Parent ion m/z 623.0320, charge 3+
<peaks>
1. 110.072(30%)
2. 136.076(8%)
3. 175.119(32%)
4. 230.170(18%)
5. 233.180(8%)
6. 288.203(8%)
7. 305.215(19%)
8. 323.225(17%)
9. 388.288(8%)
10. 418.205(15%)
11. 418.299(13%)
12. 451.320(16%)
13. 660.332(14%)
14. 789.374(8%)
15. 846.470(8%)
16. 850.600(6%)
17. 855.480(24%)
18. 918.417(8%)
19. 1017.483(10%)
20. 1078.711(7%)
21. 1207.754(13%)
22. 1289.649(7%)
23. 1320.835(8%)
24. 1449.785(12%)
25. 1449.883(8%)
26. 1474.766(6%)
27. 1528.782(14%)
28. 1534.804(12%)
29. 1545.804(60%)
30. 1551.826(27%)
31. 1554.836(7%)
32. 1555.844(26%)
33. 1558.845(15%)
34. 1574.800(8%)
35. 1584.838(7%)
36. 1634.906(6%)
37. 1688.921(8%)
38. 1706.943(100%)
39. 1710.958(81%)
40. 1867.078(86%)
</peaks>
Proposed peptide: (tmtpro)-IK(tmtpro)VEELENER, almost certain
Modifications: a TMTpro tag on the N-terminus and a TMTpro tag on K2; Precursor error: +1.8 ppm; From protein: Liprin-beta-2 isoform X1 (PPFIBP2, A0A9F5IDR1); Residues: 216-225; Protein's organism: Python bivittatus; Observed mass: 1866.074 Da
Peak assignments: y(1) at 175.119, cleaved tag at 305.215, y(3) at 418.205, b(1) at 418.299, y(5) at 660.332, y(6) at 789.374, b(2) at 850.600, y(7) at 918.417, y(8) at 1017.483, b(4) at 1078.711, b(5) at 1207.754, b(6) at 1320.835, y(9) at 1449.785, b(7) at 1449.883, prec at 1867.078

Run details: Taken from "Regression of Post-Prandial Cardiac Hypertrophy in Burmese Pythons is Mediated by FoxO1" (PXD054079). Sample source (organism): Python bivittatus. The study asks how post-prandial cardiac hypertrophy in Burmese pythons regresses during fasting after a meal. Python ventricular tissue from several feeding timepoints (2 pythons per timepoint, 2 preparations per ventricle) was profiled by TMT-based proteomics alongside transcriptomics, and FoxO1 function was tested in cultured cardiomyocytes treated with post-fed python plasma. Experimental condition: material: heart ventricle tissue; mixed: pooled feeding timepoints (TMT multiplex). The protease here was trypsin. Acquisition was done on Q Exactive HF-X. Fragment m/z values are singly charged equivalents where a charge could be assigned, and as recorded otherwise.